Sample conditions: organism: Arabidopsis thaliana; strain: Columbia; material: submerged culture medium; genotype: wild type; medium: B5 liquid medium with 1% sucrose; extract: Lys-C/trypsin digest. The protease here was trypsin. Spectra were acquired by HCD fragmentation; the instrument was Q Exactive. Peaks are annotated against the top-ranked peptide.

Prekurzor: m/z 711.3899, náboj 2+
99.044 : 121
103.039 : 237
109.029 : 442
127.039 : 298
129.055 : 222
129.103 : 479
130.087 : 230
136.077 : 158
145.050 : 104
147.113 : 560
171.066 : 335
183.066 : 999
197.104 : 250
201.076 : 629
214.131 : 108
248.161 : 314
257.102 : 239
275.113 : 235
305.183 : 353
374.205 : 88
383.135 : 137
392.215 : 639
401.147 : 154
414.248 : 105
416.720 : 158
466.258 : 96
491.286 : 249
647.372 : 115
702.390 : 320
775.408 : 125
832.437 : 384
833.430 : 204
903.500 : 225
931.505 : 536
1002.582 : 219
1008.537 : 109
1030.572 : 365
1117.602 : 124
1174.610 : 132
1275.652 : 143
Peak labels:
y1 +K: 147.113
y2 +T: 248.161
y3 +G: 305.183
y4 +S: 392.215
y5 +V: 491.286
y7 +GV: 647.372
y10 +PTY: 1008.537
b2 +GR: 214.131
b4 +IS: 414.248
b7 +PTY: 775.408
b8 +G: 832.437
b8++: 416.720
b9 +V: 931.505
b9++: 466.258
b10 +V: 1030.572
b11 +S: 1117.602
b12 +G: 1174.610
y1-H2O: 129.103
y1-NH3: 130.087
y4-H2O: 374.205
b2-NH3: 197.104
a10: 1002.582
prec-H2O++: 702.390
imm. Y: 136.077
Candidate peptides: {"GRISPTYGVVSGTK": 0.99}
Precursor mass error: -1.5 ppm
Share of listed intensity explained: 57%
Bonds covered: 9 of 13
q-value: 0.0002
Residues whose order the peaks leave open: G1-R2, I3-S4, P5-Y7